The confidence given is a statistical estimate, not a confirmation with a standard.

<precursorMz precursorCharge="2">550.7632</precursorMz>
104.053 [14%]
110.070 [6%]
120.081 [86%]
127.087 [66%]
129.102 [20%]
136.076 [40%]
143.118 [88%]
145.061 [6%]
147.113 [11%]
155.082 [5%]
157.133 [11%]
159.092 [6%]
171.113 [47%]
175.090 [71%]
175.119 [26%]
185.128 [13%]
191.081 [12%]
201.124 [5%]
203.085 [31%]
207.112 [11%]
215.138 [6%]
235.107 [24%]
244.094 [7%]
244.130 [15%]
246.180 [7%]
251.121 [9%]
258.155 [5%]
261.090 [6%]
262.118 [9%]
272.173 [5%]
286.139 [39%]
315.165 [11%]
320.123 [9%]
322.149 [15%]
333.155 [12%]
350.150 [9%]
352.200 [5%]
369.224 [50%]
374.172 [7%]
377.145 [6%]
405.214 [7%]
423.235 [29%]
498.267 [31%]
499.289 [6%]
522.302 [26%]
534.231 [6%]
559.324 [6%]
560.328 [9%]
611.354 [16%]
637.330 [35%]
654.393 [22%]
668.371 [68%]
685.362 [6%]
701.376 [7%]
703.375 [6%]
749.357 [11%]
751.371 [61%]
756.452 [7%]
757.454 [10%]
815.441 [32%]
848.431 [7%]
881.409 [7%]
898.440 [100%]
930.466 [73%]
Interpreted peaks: 104.053 = imm. M, 120.081 = imm. F, 175.090 = a2, 175.119 = y1, 203.085 = b2, 350.150 = b3, 377.145 = int FND, 423.235 = y3, 522.302 = y4, 637.330 = y5, 751.371 = y6, 881.409 = y7-NH3, 898.440 = y7
Leading candidate: AMFNDVTFR
Confidence: 99%
Modifications: none
Theoretical neutral mass: 1099.5121 Da
Mass error: -0.2 ppm
Explained intensity: 35%
Bonds covered: 6 of 8
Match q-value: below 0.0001
Protein match: Threonine synthase (thrC, Q1MKE6)
Further peaks fit a co-eluting peptide: AVDFGIEPPR/2 at m/z 550.79, with 171.113 = b2, 272.173 = y2, 286.139 = b3, 369.224 = y3, 498.267 = y4, 611.354 = y5, 668.371 = y6, 815.441 = y7, 930.466 = y8

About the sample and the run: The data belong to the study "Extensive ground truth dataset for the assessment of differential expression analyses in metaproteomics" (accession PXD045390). A ground-truth metaproteomics dataset built to benchmark statistical methods for differential protein abundance. Six microbes were grown in biological quadruplicate under one or two conditions (temperature, light, medium, or closely related strains) and their peptides were mixed at defined ratios into three background matrices (mouse feces, sterile corn root, gnotobiotic mouse feces), giving 13 mixes of different complexity in quadruplicate; pure cultures were also measured. The digestion used trypsin. The instrument in this experiment was Orbitrap Exploris 480; ions were fragmented by HCD.